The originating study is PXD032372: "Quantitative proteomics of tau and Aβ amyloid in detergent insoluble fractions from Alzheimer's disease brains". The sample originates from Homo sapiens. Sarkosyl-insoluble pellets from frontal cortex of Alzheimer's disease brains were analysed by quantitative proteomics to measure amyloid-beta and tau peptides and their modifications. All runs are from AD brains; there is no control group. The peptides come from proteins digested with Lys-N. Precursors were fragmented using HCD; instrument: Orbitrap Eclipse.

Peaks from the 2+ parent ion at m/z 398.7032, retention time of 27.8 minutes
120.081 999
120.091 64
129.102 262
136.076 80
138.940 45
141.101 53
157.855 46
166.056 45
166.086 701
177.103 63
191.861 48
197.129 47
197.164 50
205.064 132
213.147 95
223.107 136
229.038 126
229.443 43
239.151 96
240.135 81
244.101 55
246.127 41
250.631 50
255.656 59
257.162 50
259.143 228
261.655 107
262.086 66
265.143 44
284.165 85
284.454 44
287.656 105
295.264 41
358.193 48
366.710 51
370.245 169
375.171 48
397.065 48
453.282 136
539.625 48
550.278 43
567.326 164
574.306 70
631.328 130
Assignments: 166.086 [y1+ +F]; 223.107 [y2+ +G]; 257.162 [b2+ +KQ]; 370.245 [b3+ +I]; 259.143 [b4++ +M[Oxidation]]; 574.306 [b5+ +G]; 287.656 [b5++]; 631.328 [b6+ +G]; 239.151 [b2-H2O+]; 240.135 [b2-NH3+]; 453.282 [b4-CH4SO+]; 250.631 [b4-NH3++]; 567.326 [b6-CH4SO+]; 205.064 [internal-M[Oxidation]G]; 262.086 [internal-M[Oxidation]GG]; 375.171 [internal-IM[Oxidation]GG]; 120.081 [F immonium]
Top hit: KQIM[Oxidation]GGF
Certainty: firm
Other contenders: none found
Chemical formula: C35H57N9O10S
Precursor mass error: -3.8 ppm
Matched intensity: 65%
Backbone bonds with an ion: 5 of 6
Neutral mass: 795.392 Da